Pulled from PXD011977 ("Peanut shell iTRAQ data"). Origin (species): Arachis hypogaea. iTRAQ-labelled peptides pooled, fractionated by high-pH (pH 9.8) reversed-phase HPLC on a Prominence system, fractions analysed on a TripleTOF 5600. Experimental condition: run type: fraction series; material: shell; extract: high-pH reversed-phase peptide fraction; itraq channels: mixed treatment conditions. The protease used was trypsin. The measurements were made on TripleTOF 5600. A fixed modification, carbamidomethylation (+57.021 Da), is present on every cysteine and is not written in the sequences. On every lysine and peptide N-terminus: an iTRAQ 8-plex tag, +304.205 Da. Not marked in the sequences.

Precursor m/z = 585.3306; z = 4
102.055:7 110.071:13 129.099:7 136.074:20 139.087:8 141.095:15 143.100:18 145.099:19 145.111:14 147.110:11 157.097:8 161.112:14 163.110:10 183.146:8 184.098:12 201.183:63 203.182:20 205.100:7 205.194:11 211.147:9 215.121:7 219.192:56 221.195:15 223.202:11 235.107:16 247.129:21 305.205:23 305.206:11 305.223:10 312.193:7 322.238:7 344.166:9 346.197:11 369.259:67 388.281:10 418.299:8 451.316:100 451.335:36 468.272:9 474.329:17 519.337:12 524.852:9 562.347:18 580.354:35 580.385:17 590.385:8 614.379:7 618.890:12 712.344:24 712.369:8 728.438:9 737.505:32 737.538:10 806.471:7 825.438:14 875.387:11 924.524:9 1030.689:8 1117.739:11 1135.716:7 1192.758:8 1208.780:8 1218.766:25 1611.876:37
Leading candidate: KPLTSTMEDFEK
Confidence: 99%
Not ruled out: none found
Calculated monoisotopic mass: 2337.3018 Da | Share of listed intensity explained: 37% | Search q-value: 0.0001 | Stretches of unproven order: P2-L3, M7-D9
Identified fragments: 102.06 immonium E; 312.19 int PLT; 369.26 b1^2; 451.32 y1; 474.33 b3^2; 524.85 b4^2; 562.35 y2-H2O; 580.35 y2; 618.89 b6^2; 737.51 b1; 825.44 y4-NH3; 1030.69 b4-H2O; 1117.74 b5-H2O; 1135.72 b5; 1218.77 b6-H2O; 1611.88 b9